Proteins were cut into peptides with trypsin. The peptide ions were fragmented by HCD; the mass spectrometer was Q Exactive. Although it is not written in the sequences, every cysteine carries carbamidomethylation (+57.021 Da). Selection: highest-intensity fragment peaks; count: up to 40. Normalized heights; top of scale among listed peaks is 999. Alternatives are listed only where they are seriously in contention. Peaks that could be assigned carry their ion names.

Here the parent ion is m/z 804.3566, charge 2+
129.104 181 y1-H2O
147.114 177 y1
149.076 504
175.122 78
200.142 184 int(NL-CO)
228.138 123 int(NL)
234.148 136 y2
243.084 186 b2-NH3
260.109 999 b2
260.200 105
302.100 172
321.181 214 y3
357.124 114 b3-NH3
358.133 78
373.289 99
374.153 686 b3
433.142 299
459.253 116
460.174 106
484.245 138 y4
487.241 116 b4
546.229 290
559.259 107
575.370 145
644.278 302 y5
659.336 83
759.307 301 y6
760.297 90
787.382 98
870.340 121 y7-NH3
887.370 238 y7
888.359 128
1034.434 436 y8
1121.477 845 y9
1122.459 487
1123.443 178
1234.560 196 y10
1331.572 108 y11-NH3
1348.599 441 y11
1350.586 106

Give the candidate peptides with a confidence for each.
1. MQNLSFQDCYSSK (very high, 99%)

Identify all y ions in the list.
y1, y2, y3, y4, y5, y6, y7, y8, y9, y10 and y11.